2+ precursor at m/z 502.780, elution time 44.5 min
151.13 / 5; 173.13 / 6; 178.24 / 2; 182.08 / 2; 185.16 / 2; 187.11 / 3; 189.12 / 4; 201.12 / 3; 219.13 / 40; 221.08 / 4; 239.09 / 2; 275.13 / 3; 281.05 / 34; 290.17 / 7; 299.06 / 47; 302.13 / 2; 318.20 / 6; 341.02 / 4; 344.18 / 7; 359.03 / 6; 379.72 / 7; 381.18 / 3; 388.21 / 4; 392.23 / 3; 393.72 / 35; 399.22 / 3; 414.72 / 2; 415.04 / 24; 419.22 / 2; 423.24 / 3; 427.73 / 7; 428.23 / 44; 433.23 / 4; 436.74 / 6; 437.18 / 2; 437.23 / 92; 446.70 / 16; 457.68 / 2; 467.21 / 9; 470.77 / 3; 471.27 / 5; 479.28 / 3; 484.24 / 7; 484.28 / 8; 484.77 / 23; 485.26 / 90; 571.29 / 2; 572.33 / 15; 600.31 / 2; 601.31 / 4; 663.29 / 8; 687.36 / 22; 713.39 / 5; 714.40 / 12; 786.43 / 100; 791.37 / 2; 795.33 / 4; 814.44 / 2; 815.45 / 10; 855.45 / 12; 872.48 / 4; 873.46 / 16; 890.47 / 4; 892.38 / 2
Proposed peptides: {"HHILADVSL": "almost certain, 99%"}
Mods: none | Molecular formula: C45H73N13O13 | Bond coverage: 6 of 8 | Protein match: Eukaryotic elongation factor 2 kinase (EEF2K, O00418) | Residues: 579-587 | Residues the ladder does not order: L4-A5
Matched peaks: VS internal at 187.11 | y2-H2O at 201.12 | y2 at 219.13 | b2 at 275.13 | DVS internal at 302.13 | y3 at 318.20 | b6^2+ at 344.18 | b3 at 388.21 | b7^2+ at 393.72 | LADV internal at 399.22 | b8-H2O^2+ at 428.23 | b8^2+ at 437.23 | b5 at 572.33 | b6 at 687.36 | b7 at 786.43 | b8-H2O at 855.45 | b8 at 873.46

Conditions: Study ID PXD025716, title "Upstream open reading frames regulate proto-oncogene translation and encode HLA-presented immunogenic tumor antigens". In terms of species, the sample is from Homo sapiens. Conditions of this sample: material: CD34-enriched hematopoietic progenitor cells from mobilized blood; clinical group: benign (no hematological malignancy); extract: HLA class I peptides (W6/32 immunoaffinity); method: nano-LC-MS/MS, Orbitrap Fusion Lumos, CID, positive. These peptides were analyzed without prior protease digestion. Fragmentation type: CID.